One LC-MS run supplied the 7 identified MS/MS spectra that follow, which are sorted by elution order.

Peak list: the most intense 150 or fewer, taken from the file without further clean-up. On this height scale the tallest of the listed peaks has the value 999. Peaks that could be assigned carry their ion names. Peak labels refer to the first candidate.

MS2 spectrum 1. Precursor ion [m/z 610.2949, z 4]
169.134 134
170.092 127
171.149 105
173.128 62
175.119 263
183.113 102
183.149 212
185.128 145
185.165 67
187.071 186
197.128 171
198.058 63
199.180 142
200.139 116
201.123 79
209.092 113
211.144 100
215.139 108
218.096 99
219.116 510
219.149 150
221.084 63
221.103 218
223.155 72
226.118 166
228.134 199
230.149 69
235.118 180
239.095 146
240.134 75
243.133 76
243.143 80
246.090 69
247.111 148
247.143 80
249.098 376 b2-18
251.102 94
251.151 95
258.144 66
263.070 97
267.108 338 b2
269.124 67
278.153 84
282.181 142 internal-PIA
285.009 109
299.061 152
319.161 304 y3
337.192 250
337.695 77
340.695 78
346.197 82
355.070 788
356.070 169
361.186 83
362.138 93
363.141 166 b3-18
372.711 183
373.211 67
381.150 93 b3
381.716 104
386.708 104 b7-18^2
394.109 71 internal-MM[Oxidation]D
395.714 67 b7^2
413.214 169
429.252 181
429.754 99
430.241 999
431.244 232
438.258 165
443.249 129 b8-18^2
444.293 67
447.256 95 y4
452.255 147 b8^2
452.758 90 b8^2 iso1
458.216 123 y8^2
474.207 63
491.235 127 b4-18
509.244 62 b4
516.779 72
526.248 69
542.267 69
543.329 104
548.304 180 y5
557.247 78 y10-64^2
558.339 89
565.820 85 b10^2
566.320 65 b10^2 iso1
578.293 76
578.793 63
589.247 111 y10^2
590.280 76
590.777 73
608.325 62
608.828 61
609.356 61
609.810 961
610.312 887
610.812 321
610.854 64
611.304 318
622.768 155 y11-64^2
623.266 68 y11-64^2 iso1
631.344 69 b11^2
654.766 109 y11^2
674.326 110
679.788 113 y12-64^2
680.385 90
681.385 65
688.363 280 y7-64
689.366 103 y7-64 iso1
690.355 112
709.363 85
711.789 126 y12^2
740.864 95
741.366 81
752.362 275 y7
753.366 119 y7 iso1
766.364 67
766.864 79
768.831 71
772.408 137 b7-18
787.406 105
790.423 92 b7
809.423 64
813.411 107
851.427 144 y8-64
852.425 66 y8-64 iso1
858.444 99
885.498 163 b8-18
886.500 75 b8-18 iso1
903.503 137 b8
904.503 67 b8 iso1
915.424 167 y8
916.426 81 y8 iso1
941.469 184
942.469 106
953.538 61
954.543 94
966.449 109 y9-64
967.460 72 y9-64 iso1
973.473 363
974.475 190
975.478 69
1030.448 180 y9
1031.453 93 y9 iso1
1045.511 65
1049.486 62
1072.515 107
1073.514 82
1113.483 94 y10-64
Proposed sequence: EHNKPIALINMM[Oxidation]DYGM[Oxidation]TKGDK
Probability: 95%
Elemental formula: C103H168N28O34S3
Bonds covered: 14 of 20
Measured neutral mass: 2437.150 Da

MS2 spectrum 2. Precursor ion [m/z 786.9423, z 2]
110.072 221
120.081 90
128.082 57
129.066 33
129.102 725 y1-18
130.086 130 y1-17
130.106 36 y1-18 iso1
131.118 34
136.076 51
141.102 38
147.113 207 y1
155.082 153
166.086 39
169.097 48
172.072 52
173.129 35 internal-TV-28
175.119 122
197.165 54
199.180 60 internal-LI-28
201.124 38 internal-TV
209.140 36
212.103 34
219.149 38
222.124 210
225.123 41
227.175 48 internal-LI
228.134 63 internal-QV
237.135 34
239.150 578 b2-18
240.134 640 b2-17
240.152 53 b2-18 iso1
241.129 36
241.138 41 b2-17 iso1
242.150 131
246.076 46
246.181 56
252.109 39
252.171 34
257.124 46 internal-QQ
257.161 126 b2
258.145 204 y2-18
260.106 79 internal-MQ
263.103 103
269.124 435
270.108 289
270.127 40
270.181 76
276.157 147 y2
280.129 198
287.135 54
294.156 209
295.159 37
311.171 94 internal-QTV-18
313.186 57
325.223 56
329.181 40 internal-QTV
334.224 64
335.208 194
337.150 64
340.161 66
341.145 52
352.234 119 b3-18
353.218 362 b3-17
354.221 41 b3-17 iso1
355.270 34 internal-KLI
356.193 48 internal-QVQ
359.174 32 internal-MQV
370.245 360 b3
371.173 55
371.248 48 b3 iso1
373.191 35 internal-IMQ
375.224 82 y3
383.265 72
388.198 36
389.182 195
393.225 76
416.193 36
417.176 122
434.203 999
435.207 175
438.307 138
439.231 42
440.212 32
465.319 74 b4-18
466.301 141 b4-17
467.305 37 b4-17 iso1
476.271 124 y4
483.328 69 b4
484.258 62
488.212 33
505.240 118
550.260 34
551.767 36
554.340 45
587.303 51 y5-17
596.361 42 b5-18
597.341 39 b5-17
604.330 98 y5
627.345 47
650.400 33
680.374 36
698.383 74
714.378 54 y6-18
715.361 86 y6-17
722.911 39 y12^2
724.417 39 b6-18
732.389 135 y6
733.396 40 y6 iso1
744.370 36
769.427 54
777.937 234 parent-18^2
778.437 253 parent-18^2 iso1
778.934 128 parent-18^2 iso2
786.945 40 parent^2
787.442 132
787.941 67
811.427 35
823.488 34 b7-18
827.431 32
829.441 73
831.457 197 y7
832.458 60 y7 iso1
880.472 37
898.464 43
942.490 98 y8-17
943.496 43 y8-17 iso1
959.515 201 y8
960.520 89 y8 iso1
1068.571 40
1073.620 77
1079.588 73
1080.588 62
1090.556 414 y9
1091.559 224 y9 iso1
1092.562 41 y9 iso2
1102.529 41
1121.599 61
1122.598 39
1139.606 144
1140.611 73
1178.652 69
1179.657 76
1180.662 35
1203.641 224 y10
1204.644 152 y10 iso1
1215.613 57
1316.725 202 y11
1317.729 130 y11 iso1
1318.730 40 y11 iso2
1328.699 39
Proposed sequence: QKLIMQVQQTVEK
Probability: 99%
Elemental formula: C68H121N19O21S
Bonds covered: 12 of 12
Measured neutral mass: 1571.870 Da

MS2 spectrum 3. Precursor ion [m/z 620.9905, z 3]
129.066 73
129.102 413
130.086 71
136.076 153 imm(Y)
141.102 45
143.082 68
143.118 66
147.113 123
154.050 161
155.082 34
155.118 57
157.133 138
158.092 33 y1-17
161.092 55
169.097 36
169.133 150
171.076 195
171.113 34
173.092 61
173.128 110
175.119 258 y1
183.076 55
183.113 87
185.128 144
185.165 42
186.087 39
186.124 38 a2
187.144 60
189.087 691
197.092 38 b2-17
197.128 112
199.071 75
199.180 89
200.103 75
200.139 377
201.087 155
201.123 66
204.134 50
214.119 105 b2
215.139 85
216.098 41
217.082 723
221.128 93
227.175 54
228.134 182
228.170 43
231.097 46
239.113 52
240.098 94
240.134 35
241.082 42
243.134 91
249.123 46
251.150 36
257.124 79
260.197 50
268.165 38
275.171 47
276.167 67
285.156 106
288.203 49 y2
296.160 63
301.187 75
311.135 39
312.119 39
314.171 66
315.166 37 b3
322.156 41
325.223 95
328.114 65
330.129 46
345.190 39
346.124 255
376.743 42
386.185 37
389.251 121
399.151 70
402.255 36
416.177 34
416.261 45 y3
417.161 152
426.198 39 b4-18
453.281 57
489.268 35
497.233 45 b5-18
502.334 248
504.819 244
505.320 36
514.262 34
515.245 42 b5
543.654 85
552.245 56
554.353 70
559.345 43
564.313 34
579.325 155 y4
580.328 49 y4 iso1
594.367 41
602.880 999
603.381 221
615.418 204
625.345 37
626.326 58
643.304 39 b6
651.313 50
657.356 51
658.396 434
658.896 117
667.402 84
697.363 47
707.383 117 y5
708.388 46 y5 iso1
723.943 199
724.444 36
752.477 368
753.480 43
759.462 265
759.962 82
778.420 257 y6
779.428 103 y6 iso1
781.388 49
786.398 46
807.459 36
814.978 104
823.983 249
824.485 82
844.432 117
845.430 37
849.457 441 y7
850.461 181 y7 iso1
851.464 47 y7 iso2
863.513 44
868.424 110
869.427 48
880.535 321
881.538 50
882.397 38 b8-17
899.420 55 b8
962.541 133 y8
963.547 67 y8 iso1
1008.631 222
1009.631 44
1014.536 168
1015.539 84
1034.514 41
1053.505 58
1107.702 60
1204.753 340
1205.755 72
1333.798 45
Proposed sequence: VNTEAQQQIAAQYQIR
Probability: 90%
Elemental formula: C79H129N25O27
Bonds covered: 12 of 15
Measured neutral mass: 1859.950 Da
Probable second peptide in the scan: SEEALEPVKQHLLLTR, 3+, precursor 621.68. Ions: 217.082 b2; 276.167 y2; 346.124 b3; 389.251 y3; 417.161 b4; 502.334 y4; 615.418 y5; 752.477 y6; 880.535 y7; 1008.631 y8; 1107.702 y9; 1204.753 y10; 1333.798 y11

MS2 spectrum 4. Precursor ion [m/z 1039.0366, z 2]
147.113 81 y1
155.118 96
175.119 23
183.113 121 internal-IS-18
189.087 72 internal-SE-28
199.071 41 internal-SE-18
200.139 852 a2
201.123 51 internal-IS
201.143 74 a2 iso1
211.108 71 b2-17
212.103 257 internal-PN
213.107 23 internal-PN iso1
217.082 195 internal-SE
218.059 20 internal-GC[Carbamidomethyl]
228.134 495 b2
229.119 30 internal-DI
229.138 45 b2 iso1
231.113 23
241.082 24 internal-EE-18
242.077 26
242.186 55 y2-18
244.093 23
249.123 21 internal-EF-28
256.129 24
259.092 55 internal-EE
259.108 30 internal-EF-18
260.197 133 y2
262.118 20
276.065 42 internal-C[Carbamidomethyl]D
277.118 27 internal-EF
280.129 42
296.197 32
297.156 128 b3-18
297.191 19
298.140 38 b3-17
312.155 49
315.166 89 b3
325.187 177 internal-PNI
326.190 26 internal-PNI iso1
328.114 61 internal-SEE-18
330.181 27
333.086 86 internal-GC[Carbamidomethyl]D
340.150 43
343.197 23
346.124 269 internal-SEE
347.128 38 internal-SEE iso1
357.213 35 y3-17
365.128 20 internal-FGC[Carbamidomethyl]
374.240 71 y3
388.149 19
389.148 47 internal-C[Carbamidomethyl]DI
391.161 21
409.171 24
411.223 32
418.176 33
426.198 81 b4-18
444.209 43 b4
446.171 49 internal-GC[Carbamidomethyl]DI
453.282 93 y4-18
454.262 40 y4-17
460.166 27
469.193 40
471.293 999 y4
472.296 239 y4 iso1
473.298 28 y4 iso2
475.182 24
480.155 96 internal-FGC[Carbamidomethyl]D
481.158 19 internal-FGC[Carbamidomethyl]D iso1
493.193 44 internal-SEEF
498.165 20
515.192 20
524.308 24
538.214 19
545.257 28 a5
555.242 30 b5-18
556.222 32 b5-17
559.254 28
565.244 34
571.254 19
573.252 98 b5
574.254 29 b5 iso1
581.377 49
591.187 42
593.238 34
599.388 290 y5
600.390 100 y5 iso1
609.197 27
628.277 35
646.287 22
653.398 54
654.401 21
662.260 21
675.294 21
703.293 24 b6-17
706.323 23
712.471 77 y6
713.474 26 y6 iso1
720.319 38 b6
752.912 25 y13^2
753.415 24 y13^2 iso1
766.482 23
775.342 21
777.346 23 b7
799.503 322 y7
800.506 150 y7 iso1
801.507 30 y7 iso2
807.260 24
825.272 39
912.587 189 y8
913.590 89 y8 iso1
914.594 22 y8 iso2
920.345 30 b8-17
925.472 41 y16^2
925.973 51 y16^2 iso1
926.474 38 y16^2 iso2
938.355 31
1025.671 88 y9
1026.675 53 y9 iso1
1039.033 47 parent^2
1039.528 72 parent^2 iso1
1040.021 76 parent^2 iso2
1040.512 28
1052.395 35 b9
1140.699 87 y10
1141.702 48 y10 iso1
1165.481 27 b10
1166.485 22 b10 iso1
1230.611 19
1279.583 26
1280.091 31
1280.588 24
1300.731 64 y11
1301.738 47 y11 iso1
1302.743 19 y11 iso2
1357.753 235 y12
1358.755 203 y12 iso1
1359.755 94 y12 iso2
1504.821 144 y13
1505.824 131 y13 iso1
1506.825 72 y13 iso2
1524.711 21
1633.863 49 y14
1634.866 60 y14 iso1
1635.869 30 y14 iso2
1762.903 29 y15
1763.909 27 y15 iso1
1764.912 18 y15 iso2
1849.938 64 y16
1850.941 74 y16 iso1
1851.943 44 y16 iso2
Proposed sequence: NISEEFGC[Carbamidomethyl]DIISLKPNIK
Probability: 99%
Elemental formula: C91H149N23O30S
Bonds covered: 16 of 17
Measured neutral mass: 2076.059 Da

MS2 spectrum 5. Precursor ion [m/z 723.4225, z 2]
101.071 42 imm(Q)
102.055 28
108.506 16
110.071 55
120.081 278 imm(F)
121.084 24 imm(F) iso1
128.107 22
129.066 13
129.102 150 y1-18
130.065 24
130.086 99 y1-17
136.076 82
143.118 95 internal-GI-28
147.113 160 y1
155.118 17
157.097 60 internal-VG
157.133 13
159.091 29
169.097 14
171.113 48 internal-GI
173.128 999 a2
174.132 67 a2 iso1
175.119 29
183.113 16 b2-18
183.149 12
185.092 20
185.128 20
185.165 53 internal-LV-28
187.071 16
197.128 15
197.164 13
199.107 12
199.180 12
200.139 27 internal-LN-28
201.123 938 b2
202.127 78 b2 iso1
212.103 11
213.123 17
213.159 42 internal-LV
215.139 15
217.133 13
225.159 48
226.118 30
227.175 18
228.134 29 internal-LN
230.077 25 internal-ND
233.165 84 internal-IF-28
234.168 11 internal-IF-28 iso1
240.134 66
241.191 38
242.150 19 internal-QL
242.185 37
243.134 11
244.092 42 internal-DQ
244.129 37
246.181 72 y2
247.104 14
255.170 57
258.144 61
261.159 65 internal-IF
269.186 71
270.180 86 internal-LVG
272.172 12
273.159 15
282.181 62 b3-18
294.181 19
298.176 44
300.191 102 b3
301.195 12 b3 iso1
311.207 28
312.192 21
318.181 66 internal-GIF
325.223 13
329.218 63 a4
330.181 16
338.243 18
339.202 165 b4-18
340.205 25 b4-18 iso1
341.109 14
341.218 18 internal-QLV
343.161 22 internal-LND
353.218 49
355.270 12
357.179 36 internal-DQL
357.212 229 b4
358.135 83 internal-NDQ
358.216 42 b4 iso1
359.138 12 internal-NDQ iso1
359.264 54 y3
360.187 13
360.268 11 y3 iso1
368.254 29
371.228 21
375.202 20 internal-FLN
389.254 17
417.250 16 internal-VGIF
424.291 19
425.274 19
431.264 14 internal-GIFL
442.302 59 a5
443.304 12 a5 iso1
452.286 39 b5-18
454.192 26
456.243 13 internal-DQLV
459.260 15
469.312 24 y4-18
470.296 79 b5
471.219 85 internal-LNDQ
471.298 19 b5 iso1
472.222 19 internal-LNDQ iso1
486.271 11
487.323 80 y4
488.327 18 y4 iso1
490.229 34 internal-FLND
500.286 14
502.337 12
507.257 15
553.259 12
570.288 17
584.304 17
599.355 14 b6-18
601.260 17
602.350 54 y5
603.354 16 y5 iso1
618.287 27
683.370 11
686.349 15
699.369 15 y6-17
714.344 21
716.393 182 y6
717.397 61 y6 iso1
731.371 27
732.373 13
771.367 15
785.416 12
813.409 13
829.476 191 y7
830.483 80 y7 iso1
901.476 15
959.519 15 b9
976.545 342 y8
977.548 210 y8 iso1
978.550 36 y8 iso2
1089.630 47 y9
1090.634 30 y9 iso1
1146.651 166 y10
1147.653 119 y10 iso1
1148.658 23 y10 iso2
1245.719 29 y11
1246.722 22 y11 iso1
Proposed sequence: SLVGIFLNDQLVK
Probability: 99%
Elemental formula: C67H112N16O19
Bonds covered: 11 of 12
Measured neutral mass: 1444.830 Da

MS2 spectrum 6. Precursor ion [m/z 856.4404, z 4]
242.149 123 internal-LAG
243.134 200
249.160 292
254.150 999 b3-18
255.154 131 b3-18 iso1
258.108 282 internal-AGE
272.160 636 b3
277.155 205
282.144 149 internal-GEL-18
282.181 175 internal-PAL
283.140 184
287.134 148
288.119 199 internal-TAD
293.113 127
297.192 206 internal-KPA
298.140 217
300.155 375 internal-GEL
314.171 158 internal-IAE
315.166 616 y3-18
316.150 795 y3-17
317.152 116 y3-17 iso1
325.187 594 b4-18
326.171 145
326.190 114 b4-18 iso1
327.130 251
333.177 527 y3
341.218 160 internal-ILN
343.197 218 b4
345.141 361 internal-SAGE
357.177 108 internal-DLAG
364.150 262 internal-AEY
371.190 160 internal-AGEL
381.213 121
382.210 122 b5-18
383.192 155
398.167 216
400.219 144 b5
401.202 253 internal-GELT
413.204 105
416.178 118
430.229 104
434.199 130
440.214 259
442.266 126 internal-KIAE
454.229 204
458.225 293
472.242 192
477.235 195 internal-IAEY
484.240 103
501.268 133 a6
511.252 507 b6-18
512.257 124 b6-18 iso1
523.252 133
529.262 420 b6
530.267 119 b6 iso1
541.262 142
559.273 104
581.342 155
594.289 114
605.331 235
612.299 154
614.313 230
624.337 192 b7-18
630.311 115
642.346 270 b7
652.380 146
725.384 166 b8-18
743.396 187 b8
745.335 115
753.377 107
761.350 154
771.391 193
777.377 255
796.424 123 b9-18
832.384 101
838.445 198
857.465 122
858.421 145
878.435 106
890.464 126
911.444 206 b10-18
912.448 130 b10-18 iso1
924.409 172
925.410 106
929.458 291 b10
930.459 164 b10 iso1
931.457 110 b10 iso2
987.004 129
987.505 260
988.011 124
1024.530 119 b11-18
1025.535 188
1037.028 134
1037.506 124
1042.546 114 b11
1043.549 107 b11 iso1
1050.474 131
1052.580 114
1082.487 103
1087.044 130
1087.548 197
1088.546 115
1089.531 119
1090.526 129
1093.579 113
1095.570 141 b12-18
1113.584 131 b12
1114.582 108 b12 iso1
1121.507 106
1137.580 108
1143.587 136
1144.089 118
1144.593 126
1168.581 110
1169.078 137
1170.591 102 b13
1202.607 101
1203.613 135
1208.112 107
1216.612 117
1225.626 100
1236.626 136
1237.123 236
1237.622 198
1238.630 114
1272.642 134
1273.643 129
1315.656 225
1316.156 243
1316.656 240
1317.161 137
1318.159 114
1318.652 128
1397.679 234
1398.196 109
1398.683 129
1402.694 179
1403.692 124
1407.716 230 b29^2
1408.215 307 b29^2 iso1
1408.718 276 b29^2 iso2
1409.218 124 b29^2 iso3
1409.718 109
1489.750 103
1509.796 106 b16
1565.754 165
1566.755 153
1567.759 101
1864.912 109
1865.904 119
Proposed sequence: ALSAGELTADLAGNKPALTTSAM[Oxidation]GDKIAEYILNS
Probability: 90%
Elemental formula: C147H244N38O53S
Bonds covered: 13 of 33
Measured neutral mass: 3421.732 Da

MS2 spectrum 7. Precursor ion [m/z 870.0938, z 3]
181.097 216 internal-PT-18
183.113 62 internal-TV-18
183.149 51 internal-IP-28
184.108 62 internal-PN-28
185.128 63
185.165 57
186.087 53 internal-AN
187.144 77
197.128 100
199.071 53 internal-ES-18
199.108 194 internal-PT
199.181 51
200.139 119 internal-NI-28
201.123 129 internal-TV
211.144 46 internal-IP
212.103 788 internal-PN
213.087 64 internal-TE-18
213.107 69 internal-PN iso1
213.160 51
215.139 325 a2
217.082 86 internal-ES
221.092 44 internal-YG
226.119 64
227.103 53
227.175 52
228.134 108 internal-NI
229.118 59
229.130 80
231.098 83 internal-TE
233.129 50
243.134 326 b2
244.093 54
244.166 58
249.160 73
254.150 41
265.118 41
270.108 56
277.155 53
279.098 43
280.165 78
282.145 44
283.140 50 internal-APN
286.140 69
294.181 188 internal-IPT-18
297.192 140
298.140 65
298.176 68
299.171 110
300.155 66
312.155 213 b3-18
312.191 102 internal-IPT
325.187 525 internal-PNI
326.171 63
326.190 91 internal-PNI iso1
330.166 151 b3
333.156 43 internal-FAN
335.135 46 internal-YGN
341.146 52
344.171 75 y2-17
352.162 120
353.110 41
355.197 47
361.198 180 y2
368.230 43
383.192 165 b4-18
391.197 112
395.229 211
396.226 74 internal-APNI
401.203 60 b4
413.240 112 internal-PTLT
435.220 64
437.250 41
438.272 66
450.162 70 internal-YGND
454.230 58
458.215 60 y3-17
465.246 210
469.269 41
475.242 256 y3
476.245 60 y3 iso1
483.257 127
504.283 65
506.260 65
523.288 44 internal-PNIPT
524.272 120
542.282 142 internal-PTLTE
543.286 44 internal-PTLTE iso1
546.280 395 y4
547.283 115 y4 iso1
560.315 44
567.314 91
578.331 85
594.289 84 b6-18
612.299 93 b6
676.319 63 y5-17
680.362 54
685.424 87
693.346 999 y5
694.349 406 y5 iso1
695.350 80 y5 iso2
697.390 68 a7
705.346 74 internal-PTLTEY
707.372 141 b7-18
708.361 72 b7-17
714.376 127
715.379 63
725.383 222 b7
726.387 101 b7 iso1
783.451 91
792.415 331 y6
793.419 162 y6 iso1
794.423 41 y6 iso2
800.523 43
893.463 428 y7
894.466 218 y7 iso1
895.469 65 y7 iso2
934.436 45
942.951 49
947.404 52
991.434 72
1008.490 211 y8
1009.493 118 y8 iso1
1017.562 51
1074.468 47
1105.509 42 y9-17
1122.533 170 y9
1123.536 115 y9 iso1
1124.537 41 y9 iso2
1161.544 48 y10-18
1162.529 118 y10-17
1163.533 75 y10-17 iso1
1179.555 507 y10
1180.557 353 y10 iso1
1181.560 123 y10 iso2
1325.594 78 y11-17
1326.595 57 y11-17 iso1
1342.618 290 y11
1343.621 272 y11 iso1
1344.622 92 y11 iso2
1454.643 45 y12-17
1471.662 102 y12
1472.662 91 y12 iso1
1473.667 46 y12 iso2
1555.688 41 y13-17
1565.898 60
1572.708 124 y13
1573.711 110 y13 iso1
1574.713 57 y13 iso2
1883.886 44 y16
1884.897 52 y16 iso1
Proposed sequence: LESAPNIPTLTEYGNDTVFANWR
Probability: 99%
Elemental formula: C117H174N30O38
Bonds covered: 17 of 22
Measured neutral mass: 2607.260 Da

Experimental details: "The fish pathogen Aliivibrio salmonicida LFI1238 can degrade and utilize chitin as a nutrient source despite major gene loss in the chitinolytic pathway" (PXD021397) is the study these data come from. The sample was taken from Aliivibrio salmonicida LFI1238. Cultures in minimal medium with 1% beta-chitin harvested at mid-exponential phase; supernatant, pellet and chitin-bound fractions; BugBuster lysis, TCA precipitation, short SDS-gel cleanup, in-gel trypsin digestion, C18 ZipTip; label-free LC-MS/MS on Q Exactive. Sample details: strain: LFI1238; medium: minimal medium with 1% beta-chitin as sole carbon source; time: mid-exponential phase. For digestion, trypsin was used. Tandem mass spectra were obtained on Q Exactive by means of HCD fragmentation.